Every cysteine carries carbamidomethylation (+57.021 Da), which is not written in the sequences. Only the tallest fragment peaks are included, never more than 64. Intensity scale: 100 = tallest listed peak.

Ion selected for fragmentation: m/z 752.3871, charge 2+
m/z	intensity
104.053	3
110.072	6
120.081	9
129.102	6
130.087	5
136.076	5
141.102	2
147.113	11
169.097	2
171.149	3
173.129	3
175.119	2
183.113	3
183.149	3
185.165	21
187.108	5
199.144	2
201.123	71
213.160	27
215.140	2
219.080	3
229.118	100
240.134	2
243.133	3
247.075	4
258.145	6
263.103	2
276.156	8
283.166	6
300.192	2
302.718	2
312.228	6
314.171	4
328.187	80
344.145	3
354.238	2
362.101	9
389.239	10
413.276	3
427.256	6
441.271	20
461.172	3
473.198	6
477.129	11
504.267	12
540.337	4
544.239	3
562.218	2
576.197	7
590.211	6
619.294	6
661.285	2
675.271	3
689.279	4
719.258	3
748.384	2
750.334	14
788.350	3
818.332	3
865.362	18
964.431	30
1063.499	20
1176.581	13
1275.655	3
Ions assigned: 147.11 = y1, 276.16 = y2, 389.24 = y3, 504.27 = y4, 619.29 = y5, 750.33 = y6, 865.36 = y7, 964.43 = y8, 1063.50 = y9, 1176.58 = y10, 1275.66 = y11, 229.12 = b2, 328.19 = b3, 441.27 = b4, 540.34 = b5, 129.10 = y1-H2O, 130.09 = y1-NH3, 258.15 = y2-H2O, 201.12 = a2, 300.19 = a3, 413.28 = a4, 171.15 = int. VV-CO, 185.17 = int. IV-CO, 199.14 = int. VV, 213.16 = int. IV, 215.14 = int. LE-CO, 219.08 = int. DM-CO, 243.13 = int. LE, 247.08 = int. DM, 312.23 = int. VLV, 314.17 = int. VVD, 344.15 = int. DDL, 362.10 = int. DMD, 427.26 = int. LVVD, 461.17 = int. VDMD, 477.13 = int. DMDD, 104.05 = imm. M
Best hit: DIVLVVDMDDLEK, probability 99%
Modifications: none | Molecular formula: C65H110N14O24S | Calculated mass: 1502.7538 Da | Share of listed intensity explained: 85% | Backbone bonds with an ion: 11 of 12 | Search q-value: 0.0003 | Source protein: VWFA domain-containing protein (CELE_T19D12.4, O76836) | Position in protein: 183-195 | Neutral mass: 1502.760 Da

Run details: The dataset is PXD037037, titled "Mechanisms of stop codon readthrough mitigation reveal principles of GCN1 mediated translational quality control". Species listed for the study: Caenorhabditis elegans and Homo sapiens. Digest: trypsin. MS/MS on Q Exactive HF, fragmentation by HCD.